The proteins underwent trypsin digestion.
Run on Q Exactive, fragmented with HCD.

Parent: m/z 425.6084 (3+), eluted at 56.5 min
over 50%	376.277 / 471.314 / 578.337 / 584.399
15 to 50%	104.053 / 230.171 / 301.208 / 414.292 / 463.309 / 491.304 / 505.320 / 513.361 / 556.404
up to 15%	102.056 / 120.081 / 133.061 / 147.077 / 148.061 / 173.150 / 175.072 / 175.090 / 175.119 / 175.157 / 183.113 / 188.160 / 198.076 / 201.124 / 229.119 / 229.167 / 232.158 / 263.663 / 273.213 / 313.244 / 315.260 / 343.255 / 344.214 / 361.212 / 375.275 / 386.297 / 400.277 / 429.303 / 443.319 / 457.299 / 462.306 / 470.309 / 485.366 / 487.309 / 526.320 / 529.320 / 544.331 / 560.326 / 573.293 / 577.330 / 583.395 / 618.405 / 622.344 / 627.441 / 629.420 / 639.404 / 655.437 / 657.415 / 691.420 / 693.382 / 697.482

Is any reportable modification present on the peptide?
Yes, the peptide carries a TMT 6/10/11-plex tag on the N-terminus and a TMT 6/10/11-plex tag on K8.

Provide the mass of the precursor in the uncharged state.
1273.803 Da, where the mass equals 3 times (m/z − 1.00728).

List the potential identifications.
- [TMT6plex]-ALGLIDSK[TMT6plex]: 0.95

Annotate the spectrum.
471.314 = b3, 584.399 = b4, 376.277 = y1, 578.337 = y3, 463.309 = y2, 230.171 = whole tag, 556.404 = a4, 301.208 = b1, 414.292 = b2, 560.326 = y3-H2O, 229.119 = int(ID), 273.213 = a1, 691.420 = y4, 386.297 = a2, 443.319 = a3, 201.124 = int(ID-CO), 232.158 = y2++, 697.482 = b5

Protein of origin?
Vinculin (VCL, A0A669ED67), residues 269 to 276; the same sequence is also encoded elsewhere (other genes: 1).